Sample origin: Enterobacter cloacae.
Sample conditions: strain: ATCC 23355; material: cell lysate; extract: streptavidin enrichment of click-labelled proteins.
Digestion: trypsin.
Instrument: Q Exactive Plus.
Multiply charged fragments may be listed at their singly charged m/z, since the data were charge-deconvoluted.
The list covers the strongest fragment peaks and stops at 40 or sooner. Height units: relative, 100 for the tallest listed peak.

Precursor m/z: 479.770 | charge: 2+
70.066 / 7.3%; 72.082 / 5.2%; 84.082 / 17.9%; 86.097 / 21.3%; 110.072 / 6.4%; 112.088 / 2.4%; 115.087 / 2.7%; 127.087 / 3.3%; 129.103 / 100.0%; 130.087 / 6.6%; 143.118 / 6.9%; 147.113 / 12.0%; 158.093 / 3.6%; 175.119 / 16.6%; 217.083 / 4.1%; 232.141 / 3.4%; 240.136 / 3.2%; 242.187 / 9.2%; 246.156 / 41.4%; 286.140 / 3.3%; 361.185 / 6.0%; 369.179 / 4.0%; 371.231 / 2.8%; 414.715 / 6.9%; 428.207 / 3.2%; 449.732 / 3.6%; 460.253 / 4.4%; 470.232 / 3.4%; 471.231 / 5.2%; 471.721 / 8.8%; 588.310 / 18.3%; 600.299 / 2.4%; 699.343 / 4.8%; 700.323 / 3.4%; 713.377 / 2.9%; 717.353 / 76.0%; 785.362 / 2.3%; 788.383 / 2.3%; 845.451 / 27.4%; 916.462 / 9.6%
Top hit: LKEQVDAR
Certainty: almost certain, 99%
Could also be: none found
PTMs: none; Elemental formula: C40H71N13O14; Theoretical neutral mass: 957.5243 Da; Intensity explained: 57%; Backbone bonds with an ion: 7 of 7; Observed mass: 957.525 Da; Order not shown by the fragments: none
What each peak is:
- y1, 175.119
- y2, 246.156
- y3, 361.185
- y4, 460.253
- y5, 588.310
- y6, 717.353
- y7, 845.451
- b2, 242.187
- b3, 371.231
- y1-NH3, 158.093
- y6-H2O, 699.343
- y6-NH3, 700.323
- y7-NH3^2, 414.715
- int. VDA, 286.140
- immonium V, 72.082
- immonium K-NH3, 84.082
- immonium L/I, 86.097
- immonium R-NH3, 112.088